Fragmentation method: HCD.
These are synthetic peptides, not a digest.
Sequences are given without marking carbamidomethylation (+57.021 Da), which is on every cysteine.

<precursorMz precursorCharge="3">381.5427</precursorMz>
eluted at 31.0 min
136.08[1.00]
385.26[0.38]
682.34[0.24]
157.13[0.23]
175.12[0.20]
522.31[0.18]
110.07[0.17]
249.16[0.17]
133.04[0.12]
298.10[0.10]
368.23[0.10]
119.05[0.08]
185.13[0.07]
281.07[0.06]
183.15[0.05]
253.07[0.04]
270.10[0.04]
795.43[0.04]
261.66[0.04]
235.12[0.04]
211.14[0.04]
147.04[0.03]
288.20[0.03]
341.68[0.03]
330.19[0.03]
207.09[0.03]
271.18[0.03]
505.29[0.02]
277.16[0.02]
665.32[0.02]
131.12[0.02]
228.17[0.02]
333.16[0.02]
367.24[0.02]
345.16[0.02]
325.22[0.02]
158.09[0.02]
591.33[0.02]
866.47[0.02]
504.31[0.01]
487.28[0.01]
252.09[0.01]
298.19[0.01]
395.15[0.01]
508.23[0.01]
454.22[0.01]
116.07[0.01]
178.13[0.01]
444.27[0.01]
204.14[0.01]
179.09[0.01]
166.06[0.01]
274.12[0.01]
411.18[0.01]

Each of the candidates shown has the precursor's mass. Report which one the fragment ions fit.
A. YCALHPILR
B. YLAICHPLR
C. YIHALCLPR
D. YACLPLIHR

B: YLAICHPLR. Number of matched b and y ions: 2 for A, 10 for B, 4 for C and 1 for D.

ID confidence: firm
Identified fragments:
ion	m/z
y1+	175.12
y2+	288.20
y3+	385.26
y4+	522.31
y4++	261.66
y5+	682.34
y5++	341.68
y6+	795.43
y7+	866.47
b2+	277.16
y1-NH3+	158.09
y2-NH3+	271.18
y3-H2O+	367.24
y3-NH3+	368.23
y4-H2O+	504.31
y4-NH3+	505.29
y5-NH3+	665.32
y5-NH3++	333.16
a2+	249.16
LA-CO internal	157.13
PL-CO internal	183.15
LA internal	185.13
PL internal	211.14
HP internal	235.12
CH-CO internal	270.10
IC internal	274.12
CH internal	298.10
AIC internal	345.16
CHP internal	395.15
ICH internal	411.18
ICHP internal	508.23
immonium H	110.07
immonium C(cam)	133.04
immonium Y	136.08